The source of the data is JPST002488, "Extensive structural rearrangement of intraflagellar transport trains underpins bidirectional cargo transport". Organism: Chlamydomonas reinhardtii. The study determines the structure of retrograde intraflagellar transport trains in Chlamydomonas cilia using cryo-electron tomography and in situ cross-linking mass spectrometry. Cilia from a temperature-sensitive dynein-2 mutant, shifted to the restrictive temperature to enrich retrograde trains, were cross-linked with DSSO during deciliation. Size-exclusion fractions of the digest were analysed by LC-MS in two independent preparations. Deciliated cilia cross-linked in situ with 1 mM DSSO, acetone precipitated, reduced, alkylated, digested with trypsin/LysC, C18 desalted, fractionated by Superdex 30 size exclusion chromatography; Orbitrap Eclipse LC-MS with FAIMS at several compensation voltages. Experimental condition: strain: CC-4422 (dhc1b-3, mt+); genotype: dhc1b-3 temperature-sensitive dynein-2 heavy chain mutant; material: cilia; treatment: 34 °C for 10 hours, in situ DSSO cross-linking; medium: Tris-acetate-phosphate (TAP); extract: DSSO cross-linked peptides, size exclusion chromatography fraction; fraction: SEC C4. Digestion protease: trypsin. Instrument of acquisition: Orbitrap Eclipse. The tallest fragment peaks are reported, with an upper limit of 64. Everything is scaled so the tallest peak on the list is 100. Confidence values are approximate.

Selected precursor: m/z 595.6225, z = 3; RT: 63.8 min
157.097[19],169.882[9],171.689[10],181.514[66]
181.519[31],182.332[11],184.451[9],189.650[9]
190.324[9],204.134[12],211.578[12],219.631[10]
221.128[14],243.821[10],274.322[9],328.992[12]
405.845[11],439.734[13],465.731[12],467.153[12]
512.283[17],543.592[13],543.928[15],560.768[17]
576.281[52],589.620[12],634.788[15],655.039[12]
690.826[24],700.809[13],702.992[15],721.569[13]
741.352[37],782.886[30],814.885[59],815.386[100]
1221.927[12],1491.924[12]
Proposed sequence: GVFTLM[Oxidation]HYLMPM[Oxidation]QGK (prob. 85%); alternatively GVFTLMHYLM[Oxidation]PM[Oxidation]QGK (prob. 5%)
Localization is not certain.
Modified residues: oxidation on M6 and oxidation on M12; Error: -0.2 ppm; Matched intensity: 53%; Cleavages seen: 6 of 14; From protein: phosphoenolpyruvate carboxykinase (ATP) (CHLRE_02g141400v5, A8J0N7); Residues: 257-271; Observed mass: 1783.846 Da; Stretches of unproven order: G1-V2, L5-M6, H7-M10, P11-Q13, G14-K15
Fragment ions, taking the likeliest candidate: 157.097 is b2 | 204.134 is y2 | 512.283 is y5-CH4SO | 543.592 is y13^3+ | 543.928 is y13^3+ isotope | 560.768 is y9^2+ | 576.281 is y5 | 589.620 is precursor-H2O^3+ | 690.826 is y11^2+ | 741.352 is y12^2+ | 782.886 is y13-CH4SO^2+ | 814.885 is y13^2+ | 815.386 is y13^2+ isotope